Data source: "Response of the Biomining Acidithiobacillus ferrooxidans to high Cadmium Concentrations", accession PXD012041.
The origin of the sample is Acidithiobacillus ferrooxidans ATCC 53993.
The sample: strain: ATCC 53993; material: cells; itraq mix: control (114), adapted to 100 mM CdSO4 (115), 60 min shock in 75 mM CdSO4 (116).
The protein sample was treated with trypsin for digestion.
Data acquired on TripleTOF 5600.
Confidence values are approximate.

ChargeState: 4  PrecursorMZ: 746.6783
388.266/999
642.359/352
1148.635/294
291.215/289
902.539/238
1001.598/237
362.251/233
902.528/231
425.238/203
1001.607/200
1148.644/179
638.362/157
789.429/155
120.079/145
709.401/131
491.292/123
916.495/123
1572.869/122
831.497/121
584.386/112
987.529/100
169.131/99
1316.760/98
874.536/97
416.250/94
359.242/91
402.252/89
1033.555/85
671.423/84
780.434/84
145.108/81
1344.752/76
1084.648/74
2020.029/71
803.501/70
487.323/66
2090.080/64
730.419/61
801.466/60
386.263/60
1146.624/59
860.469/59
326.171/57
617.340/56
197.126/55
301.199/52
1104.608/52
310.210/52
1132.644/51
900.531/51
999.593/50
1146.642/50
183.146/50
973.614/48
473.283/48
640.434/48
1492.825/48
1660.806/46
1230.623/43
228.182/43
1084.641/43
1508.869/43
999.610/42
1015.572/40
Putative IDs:
- (+144.10)-K(+144.10)GPPYAVMPVIDPIIAGTGFSPVPK(+144.10)	0.90
Chemical formula: C133[13C]9H227N30[15N]3O34S
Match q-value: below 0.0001
Neutral mass: 2982.684 Da
Order not fixed by the main ion series: K1-Y5, P9-I15, A16-F20, P22-V23
Ions assigned:
388.266/999 y(2)+
642.359/352 ?
1148.635/294 b(20)-NH3++
291.215/289 y(1)+
902.539/238 b(6)+
1001.598/237 b(7)+
362.251/233 ?
902.528/231 ?
425.238/203 int. PVID
1001.607/200 ?
1148.644/179 ?
638.362/157 ?
789.429/155 ?
120.079/145 Imm-F
709.401/131 ?
491.292/123 ?
916.495/123 ?
1572.869/122 ?
831.497/121 b(5)+
584.386/112 y(4)+
987.529/100 ?
169.131/99 ?
1316.760/98 ?
874.536/97 a(6)+
416.250/94 b(5)++
359.242/91 ?
402.252/89 ?
1033.555/85 ?
671.423/84 y(5)+
780.434/84 ?
145.108/81 tag ion
1344.752/76 ?
1084.648/74 ?
2020.029/71 ?
803.501/70 a(5)+
487.323/66 ?
2090.080/64 ?
730.419/61 ?
801.466/60 y(6)-NH3+
386.263/60 ?
1146.624/59 ?
860.469/59 ?
326.171/57 int. IDP
617.340/56 ?
197.126/55 ?
301.199/52 ?
1104.608/52 y(10)+
310.210/52 int. PVI
1132.644/51 b(8)+
900.531/51 ?
999.593/50 ?
1146.642/50 ?
183.146/50 ?
973.614/48 ?
473.283/48 ?
640.434/48 ?
1492.825/48 ?
1660.806/46 ?
1230.623/43 ?
228.182/43 ?
1084.641/43 ?
1508.869/43 ?
999.610/42 ?
1015.572/40 y(9)-H2O+
Apparently also in the isolation window: (+144.10)-LTPADFAGDAGELK(+144.10)TGADALAAFEAK(+144.10), 4+, precursor 746.41. Ions: b(2)+ 359.24, y(2)+ 362.25, y(3)+ 491.29, y(4)+ 638.36, b(5)+ 642.36, y(5)+ 709.40, y(6)+ 780.43, b(6)+ 789.43